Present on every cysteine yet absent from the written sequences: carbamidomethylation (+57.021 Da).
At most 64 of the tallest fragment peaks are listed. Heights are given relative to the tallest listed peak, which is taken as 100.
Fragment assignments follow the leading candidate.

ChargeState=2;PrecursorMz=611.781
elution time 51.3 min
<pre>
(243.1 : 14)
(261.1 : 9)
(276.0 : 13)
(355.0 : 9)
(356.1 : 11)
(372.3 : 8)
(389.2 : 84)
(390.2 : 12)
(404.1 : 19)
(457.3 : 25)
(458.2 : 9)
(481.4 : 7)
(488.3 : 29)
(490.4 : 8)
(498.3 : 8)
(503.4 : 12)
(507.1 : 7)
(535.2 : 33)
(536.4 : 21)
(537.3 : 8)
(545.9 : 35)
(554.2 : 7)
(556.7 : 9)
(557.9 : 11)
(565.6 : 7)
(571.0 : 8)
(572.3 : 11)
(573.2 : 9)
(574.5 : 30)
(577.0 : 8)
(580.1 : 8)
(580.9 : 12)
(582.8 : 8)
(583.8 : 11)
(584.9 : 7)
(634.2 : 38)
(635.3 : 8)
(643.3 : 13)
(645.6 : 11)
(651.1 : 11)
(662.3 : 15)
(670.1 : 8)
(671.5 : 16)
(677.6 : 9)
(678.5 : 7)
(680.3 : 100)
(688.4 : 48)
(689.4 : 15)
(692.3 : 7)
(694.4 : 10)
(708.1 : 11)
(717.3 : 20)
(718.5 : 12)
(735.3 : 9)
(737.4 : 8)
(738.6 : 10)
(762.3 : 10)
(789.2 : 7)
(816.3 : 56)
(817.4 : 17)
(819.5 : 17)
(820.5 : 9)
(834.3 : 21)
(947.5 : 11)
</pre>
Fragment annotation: y3-18 = 243.1, y3 = 261.1, b2 = 276.0, y4 = 389.2, y4 iso1 = 390.2, b3 = 404.1, y5 = 488.3, a4 = 507.1, b4 = 535.2, b9^2 = 545.9, y10^2 = 554.2, y6-17 = 572.3, b5 = 634.2, b5 iso1 = 635.3, y7 = 688.4, y7 iso1 = 689.4, b6-18 = 717.3, b6-18 iso1 = 718.5, b6 = 735.3, b7-18 = 816.3, b7-18 iso1 = 817.4, y8 = 819.5, y8 iso1 = 820.5, b7 = 834.3, y9 = 947.5
Proposed sequence: DCQMVTVKQGG (high, 99%)
Molecular formula: C48H83N15O18S2 | Monoisotopic mass: 1221.5482 Da | Explained intensity: 52% | Backbone bonds with an ion: 9 of 10 | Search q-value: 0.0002 | Protein's organism: Schizosaccharomyces pombe | Stretches of unproven order: none

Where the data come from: The sample material stems from Schizosaccharomyces pombe OY26. Protease for the digest: Asp-N. Instrument: LTQ Orbitrap Elite (fragmentation by CID). Low-resolution MS/MS; allow 0.5 m/z on fragment masses.